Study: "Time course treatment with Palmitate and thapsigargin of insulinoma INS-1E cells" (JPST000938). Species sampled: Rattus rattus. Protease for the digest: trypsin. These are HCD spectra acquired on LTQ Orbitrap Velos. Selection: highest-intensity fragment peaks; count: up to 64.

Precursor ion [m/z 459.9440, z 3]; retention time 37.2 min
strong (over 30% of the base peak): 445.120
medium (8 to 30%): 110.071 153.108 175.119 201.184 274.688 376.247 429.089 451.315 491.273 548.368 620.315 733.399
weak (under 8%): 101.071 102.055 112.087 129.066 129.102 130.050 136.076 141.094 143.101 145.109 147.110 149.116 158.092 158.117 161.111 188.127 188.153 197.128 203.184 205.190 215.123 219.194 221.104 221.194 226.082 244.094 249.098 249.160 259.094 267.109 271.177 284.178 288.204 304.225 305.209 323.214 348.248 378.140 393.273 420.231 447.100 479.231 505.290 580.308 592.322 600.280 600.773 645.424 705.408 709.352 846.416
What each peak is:
m/z 491.273: b2
m/z 548.368: y2
m/z 376.247: b1
m/z 620.315: b3
m/z 451.315: y1
m/z 274.688: y2^2+
m/z 733.399: b4
m/z 592.322: a3
m/z 102.055: E immonium
m/z 305.209: tag ion
m/z 323.214: y3^2+
m/z 645.424: y3
m/z 705.408: a4
Suggested sequence: (+304.21)-ADELPPK(+304.21)
Conf.: 99%
PTMs: an iTRAQ 8-plex tag on the N-terminus and an iTRAQ 8-plex tag on K7; Theoretical neutral mass: 1376.8125 Da; Intensity explained: 33%; Bond coverage: 6 of 6; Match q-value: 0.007; Precursor neutral mass: 1376.810 Da; Order not fixed by the main ion series: none